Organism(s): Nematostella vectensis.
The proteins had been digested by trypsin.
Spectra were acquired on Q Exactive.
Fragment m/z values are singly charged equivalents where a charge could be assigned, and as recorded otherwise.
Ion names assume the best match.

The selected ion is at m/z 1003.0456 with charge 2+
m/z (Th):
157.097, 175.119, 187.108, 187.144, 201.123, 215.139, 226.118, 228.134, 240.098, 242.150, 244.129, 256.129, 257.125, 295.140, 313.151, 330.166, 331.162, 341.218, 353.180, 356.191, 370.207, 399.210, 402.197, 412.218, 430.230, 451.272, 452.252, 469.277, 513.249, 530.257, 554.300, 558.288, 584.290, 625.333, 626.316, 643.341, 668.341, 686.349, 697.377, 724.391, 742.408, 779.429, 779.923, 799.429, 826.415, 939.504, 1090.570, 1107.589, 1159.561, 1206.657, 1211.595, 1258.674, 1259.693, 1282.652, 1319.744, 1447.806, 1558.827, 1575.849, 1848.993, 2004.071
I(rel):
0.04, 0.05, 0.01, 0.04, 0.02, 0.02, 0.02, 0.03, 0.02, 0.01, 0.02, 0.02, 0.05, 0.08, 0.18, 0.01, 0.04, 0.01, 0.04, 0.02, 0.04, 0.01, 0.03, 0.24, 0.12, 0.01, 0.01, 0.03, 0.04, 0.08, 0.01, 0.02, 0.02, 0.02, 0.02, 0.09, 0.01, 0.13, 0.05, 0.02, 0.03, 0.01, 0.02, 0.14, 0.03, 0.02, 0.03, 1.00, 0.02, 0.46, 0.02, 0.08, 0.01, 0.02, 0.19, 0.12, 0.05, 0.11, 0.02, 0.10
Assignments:
m/z 175.119: y1 +R
m/z 399.210: y3 +SH
m/z 513.249: y4 +N
m/z 584.290: y5 +A
m/z 697.377: y6 +L
m/z 826.415: y7 +E
m/z 939.504: y8 +L
m/z 1107.589: y10 +PA
m/z 554.300: y10^2
m/z 1206.657: y11 +V
m/z 1319.744: y12 +I
m/z 1447.806: y13 +Q
m/z 1575.849: y14 +Q
m/z 1848.993: y17 +SSV
m/z 157.097: b1 +[+43.0058]-I
m/z 244.129: b2 +S
m/z 331.162: b3 +S
m/z 430.230: b4 +V
m/z 558.288: b5 +Q
m/z 686.349: b6 +Q
m/z 799.429: b7 +I
m/z 1090.570: y10-NH3
m/z 1558.827: y14-NH3
m/z 779.429: y14-H2O^2
m/z 779.923: y14-NH3^2
m/z 226.118: b2-H2O
m/z 313.151: b3-H2O
m/z 412.218: b4-H2O
m/z 668.341: b6-H2O
m/z 187.108: internal-SV
m/z 228.134: internal-VQ
m/z 242.150: internal-QI
m/z 257.125: internal-QQ
m/z 341.218: internal-QIV
m/z 356.191: internal-VQQ
m/z 370.207: internal-QQI
m/z 402.197: internal-SSVQ
m/z 469.277: internal-VQQI
Assignment: [+43.0058]-ISSVQQIVPALELANSHR
Reliability: strong
PTMs: carbamylation on the N-terminus | Calculated mass: 2004.0752 Da | Bond coverage: 15 of 17 | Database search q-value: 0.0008 | Species: Nematostella vectensis | Measured neutral mass: 2004.077 Da | Residues the ladder does not order: P9-A10, S16-H17